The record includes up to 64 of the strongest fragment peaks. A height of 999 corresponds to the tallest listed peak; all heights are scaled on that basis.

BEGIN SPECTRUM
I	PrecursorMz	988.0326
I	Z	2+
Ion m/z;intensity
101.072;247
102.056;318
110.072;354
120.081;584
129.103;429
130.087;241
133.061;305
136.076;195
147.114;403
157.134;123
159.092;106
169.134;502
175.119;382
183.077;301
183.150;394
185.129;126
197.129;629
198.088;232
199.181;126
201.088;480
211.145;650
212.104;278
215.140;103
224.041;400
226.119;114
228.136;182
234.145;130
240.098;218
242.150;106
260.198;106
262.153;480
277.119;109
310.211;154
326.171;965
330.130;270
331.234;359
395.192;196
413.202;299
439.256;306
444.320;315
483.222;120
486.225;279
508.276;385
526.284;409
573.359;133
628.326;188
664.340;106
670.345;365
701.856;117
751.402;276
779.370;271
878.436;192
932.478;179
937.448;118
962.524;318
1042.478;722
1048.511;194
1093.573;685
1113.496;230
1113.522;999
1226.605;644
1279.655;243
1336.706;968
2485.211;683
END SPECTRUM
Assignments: y1+ = 147.114, y2+ = 260.198, y3+ = 331.234, y4+ = 444.320, y5+ = 573.359, y8+ = 962.524, y9+ = 1093.573, y11+ = 1279.655, y12+ = 1336.706, b2+ = 211.145, b3+ = 310.211, b4+ = 439.256, b5+ = 526.284, y1-H2O+ = 129.103, y1-NH3+ = 130.087, b5-H2O+ = 508.276, a2+ = 183.150, int PVE = 326.171, int PVES = 413.202, imm(Q) = 101.072, imm(E) = 102.056, imm(F) = 120.081
Matches:
1. IPVESLGSVMNQFEIAIK (very high, 99%)
Modifications: none
Chemical formula: C89H147N21O27S
Theoretical neutral mass: 1974.0496 Da
Error: +0.5 ppm
Matched intensity: 42%
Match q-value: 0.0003
Protein match: Uncharacterized protein (Tb06.30P15.360, Q586H9)
Protein's organism: Trypanosoma brucei
Residues whose order the peaks leave open: I1-P2, S8-V9, N11-F13

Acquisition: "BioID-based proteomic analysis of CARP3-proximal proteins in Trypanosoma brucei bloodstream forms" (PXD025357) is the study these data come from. The sample comes from Trypanosoma brucei. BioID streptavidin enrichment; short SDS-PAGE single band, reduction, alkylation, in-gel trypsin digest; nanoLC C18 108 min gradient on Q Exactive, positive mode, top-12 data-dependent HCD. Experimental condition: material: cells; time: bloodstream form. Peptides were produced with trypsin as the protease. MS/MS acquired on Q Exactive. Charge deconvolution was applied to those fragments whose charge was readable.